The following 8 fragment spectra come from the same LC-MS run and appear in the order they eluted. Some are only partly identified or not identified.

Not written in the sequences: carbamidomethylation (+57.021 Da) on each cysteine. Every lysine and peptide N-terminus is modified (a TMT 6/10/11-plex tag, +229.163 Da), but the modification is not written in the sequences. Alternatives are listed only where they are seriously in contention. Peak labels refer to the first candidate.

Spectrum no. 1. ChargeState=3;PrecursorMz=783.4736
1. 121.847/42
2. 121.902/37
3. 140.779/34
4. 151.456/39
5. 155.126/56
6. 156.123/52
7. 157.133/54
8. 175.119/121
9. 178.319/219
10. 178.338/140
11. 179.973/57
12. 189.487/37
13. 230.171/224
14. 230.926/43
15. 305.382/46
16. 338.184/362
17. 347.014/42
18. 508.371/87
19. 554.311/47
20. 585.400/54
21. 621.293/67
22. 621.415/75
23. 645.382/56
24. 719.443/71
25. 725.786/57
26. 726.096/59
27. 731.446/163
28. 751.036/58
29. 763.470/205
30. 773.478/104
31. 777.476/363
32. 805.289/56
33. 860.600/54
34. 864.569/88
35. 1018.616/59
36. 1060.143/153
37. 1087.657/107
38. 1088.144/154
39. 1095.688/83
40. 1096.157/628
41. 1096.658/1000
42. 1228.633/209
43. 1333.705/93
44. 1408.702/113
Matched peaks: 175.119 (y1), 230.171 (tag ion), 508.371 (b3++), 554.311 (y8++), 621.293 (y6), 621.415 (b5++), 777.476 (p-H2O+++), 864.569 (b7++), 1087.657 (b12++), 1333.705 (y10)
Call: AKKPEKEASNSSR (fairly high, 90%)

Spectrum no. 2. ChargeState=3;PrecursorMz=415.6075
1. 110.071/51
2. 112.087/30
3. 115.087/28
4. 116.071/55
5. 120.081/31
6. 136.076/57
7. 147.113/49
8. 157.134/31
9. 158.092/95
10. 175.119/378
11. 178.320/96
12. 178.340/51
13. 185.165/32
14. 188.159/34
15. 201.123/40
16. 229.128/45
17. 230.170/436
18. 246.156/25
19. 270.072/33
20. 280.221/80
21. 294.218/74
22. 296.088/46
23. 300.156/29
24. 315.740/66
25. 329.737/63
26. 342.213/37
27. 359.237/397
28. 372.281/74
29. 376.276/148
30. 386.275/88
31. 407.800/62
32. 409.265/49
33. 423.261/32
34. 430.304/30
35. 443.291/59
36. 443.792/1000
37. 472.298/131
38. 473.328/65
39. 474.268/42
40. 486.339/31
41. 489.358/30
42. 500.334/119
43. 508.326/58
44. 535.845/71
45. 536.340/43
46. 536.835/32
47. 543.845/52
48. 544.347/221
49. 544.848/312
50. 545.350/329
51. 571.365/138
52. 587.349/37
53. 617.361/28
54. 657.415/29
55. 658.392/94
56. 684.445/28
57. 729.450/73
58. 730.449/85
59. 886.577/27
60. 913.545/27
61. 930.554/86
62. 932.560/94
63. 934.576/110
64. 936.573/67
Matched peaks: 112.087 (immonium R-NH3), 158.092 (y1-NH3), 175.119 (y1), 229.128 (y2-NH3), 230.170 (tag ion), 246.156 (y2), 294.218 (b1++), 300.156 (internal-ALD), 329.737 (b2++), 342.213 (y3-NH3), 359.237 (y3), 386.275 (b3++), 443.792 (b4++), 474.268 (y4), 500.334 (b5++), 587.349 (y5), 658.392 (y6), 886.577 (b4)
Call: KALDLAR (low, 50%); or KALDIAR (low, 50%)

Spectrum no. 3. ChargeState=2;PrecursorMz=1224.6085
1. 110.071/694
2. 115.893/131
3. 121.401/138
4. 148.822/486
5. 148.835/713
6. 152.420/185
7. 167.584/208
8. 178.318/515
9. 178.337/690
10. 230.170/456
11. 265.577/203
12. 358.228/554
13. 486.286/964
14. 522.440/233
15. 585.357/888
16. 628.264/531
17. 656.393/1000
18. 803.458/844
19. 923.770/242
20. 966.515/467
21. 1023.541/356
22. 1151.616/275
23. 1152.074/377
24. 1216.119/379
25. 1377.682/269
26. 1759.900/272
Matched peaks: 110.071 (immonium H), 230.170 (tag ion), 358.228 (b1), 486.286 (b2), 585.357 (b3), 628.264 (y5), 656.393 (b4), 803.458 (b5), 966.515 (b6), 1023.541 (b7), 1151.616 (b8)
Call: QQVAFYGQTLGQAQAHSQEQ (fairly high, 90%)

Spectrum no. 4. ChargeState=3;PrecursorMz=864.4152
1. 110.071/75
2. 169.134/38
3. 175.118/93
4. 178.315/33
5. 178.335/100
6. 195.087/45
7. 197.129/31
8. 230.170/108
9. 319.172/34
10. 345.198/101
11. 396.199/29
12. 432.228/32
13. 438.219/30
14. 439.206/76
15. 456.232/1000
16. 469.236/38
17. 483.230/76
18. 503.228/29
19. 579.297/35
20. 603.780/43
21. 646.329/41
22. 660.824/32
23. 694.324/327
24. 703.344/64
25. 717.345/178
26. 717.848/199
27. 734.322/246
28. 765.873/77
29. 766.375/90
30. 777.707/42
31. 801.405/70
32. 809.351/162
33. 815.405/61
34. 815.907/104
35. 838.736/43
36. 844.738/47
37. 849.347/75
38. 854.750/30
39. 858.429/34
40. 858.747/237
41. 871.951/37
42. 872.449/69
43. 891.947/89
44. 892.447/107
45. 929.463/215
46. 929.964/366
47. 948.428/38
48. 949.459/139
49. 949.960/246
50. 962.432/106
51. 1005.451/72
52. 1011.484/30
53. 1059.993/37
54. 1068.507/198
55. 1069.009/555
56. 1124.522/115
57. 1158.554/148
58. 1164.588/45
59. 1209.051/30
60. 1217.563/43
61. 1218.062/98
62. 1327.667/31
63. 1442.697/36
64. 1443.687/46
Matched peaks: 110.071 (immonium H), 169.134 (internal-PV-CO), 175.118 (y1), 195.087 (internal-HG), 197.129 (internal-PV), 230.170 (tag ion), 319.172 (y3), 345.198 (b1), 432.228 (b2), 438.219 (y4-H2O), 439.206 (y4-NH3), 456.232 (y4), 483.230 (b6++), 503.228 (b7-NH3++), 579.297 (b3), 603.780 (b9++), 694.324 (b4), 717.345 (b11++), 717.848 (b11++ 13C), 734.322 (y6), 765.873 (b12++), 766.375 (b12++ 13C), 809.351 (b5), 815.405 (b13++), 815.907 (b13++ 13C), 849.347 (y7), 858.747 (p-NH3+++), 871.951 (b14++), 872.449 (b14++ 13C), 891.947 (y16++), 892.447 (y16++ 13C), 929.463 (b15++), 929.964 (b15++ 13C), 948.428 (b6-NH3), 949.459 (y17++), 949.960 (y17++ 13C), 962.432 (y8), 1005.451 (b7-NH3), 1059.993 (b17-NH3++), 1068.507 (b17++), 1158.554 (y10)
Call: DSFDDRGPSLNPVLDYDHGSR (high, 99%)

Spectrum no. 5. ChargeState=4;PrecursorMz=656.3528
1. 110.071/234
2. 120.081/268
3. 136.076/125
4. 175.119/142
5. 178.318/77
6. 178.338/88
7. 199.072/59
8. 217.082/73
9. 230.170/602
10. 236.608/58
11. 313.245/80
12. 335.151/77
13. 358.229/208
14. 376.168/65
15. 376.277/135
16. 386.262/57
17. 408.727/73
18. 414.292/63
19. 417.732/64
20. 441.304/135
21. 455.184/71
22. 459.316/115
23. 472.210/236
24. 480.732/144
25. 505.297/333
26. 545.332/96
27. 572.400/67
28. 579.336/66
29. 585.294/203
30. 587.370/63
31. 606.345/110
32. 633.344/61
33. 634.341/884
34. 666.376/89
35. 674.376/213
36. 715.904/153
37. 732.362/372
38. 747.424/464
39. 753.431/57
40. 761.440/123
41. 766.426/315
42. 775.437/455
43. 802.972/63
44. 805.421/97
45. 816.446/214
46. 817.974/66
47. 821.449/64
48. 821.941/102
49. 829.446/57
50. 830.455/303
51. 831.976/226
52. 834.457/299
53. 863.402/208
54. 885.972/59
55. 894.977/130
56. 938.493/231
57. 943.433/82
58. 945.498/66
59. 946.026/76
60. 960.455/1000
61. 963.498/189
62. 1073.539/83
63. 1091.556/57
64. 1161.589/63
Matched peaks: 110.071 (immonium H), 120.081 (immonium F), 175.119 (y1), 199.072 (internal-SE-H2O), 217.082 (internal-SE), 230.170 (tag ion), 236.608 (y3++), 335.151 (y2), 358.229 (b1), 376.168 (internal-PMF), 441.304 (internal-TK-H2O), 455.184 (y3-NH3), 459.316 (internal-TK), 472.210 (y3), 480.732 (y7++), 505.297 (b2), 572.400 (internal-TKL), 585.294 (y4), 587.370 (internal-QTK), 606.345 (a3), 634.341 (b3), 715.904 (y9++), 732.362 (y5), 747.424 (b4), 766.426 (y10++), 775.437 (b9++), 816.446 (b5-H2O), 821.449 (y11-H2O++), 821.941 (y11-NH3++), 830.455 (y11++), 831.976 (b10++), 834.457 (b5), 863.402 (y6), 885.972 (y12-H2O++), 894.977 (y12++), 938.493 (y13++), 943.433 (y7-NH3), 945.498 (b6-H2O), 946.026 (b12++), 960.455 (y7), 963.498 (b6), 1073.539 (y8), 1091.556 (b7)
Call: QFELSEQTKLPMFLHCR (high, 99%)

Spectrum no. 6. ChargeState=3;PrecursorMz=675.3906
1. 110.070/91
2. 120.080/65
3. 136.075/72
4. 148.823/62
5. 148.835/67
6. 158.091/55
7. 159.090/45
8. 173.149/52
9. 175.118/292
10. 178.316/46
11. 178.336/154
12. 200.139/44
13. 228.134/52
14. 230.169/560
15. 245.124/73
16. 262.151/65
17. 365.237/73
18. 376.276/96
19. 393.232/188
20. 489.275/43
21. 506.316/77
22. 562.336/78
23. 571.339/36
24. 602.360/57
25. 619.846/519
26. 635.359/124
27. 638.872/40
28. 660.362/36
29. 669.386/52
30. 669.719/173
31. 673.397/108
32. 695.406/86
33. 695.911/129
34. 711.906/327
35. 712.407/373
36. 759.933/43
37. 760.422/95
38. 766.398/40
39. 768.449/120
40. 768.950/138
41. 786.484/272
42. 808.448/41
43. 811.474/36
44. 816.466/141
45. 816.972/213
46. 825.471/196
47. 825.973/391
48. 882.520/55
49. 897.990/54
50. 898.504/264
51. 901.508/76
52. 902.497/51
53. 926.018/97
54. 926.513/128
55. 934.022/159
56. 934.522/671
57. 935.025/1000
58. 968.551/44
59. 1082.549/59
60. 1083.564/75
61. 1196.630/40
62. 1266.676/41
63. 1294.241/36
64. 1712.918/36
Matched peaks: 136.075 (immonium Y), 158.091 (y1-NH3), 175.118 (y1), 230.169 (tag ion), 245.124 (y2-NH3), 262.151 (y2), 365.237 (a1), 393.232 (b1), 489.275 (y4), 506.316 (b2), 562.336 (b5++), 602.360 (y5), 619.846 (b6++), 635.359 (b3), 669.386 (p-H2O+++), 669.719 (p-NH3+++), 673.397 (y6), 695.406 (y10++), 695.911 (y10++ 13C), 711.906 (b8++), 712.407 (b8++ 13C), 759.933 (y11++), 766.398 (b4), 768.449 (b9++), 768.950 (b9++ 13C), 786.484 (y7), 816.466 (y12++), 816.972 (y12++ 13C), 825.471 (b10++), 901.508 (y8)
Call: YLEMKDIAINISR (high, 99%)

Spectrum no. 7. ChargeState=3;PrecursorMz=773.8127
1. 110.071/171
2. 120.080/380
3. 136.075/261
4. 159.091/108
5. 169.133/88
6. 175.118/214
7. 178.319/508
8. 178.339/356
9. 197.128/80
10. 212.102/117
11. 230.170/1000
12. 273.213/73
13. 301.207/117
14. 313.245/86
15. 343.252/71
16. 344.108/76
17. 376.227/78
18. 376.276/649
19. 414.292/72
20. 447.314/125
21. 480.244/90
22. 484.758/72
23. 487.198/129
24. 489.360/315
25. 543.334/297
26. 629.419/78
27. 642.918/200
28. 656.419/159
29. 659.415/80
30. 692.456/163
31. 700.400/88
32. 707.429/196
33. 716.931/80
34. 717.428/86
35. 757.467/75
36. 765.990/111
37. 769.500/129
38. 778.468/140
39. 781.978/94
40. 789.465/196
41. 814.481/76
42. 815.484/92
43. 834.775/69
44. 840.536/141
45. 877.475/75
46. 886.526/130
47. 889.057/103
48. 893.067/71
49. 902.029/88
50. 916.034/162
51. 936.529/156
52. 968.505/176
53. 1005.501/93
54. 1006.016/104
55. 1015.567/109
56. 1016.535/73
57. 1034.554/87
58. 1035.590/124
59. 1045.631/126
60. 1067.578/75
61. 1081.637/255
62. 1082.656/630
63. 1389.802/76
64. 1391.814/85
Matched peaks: 120.080 (immonium F), 230.170 (tag ion), 273.213 (a1), 301.207 (b1), 376.276 (y1), 414.292 (b2), 489.360 (y2), 543.334 (b3), 629.419 (internal-TGLK), 642.918 (b8++), 656.419 (b4), 692.456 (b9++), 757.467 (b5), 765.990 (b10++), 781.978 (y10++), 789.465 (y5), 814.481 (b6), 889.057 (y12++), 916.034 (b13++), 936.529 (y6), 1035.590 (y7)
Call: ALELTGLKVFGNEIK (high, 99%)

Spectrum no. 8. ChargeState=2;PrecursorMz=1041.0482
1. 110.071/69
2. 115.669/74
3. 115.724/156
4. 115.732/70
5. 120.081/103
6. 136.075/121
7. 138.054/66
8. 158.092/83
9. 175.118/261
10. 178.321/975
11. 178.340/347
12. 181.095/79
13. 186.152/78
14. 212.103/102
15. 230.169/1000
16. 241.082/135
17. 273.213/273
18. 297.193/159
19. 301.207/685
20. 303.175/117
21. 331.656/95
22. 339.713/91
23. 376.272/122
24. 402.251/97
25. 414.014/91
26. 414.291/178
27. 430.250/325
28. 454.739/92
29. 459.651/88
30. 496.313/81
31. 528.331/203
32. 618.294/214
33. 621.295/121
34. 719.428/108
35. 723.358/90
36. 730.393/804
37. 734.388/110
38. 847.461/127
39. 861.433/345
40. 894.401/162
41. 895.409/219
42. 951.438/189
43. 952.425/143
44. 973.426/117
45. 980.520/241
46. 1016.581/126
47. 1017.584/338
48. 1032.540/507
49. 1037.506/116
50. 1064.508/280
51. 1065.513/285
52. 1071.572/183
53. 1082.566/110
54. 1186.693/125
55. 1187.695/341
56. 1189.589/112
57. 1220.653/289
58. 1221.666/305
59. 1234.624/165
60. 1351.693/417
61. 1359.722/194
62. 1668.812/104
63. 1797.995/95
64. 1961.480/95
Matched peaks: 136.075 (immonium Y), 158.092 (y1-NH3), 175.118 (y1), 230.169 (tag ion), 273.213 (a1), 301.207 (b1), 414.291 (b2), 528.331 (b3), 621.295 (y6), 730.393 (b5), 734.388 (y7), 847.461 (y8), 861.433 (b6), 1032.540 (p-NH3++), 1071.572 (b8), 1220.653 (y11), 1221.666 (y11 13C), 1234.624 (b9), 1351.693 (y12)
Call: ALNSDMPLYILSSSQGR (high, 99%)
Looks chimeric with: AEYEGDGIPTVFVAVAGR (2+), giving 303.175 (y3), 430.250 (b2), 894.401 (b6), 1064.508 (b8), 1186.693 (y12)

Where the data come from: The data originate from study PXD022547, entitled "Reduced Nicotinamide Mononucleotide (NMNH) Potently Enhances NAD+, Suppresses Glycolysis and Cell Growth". This one is from Homo sapiens. Recorded for this sample: material: cultured cells. Enzyme: trypsin. Acquisition: HCD on Orbitrap Fusion Lumos.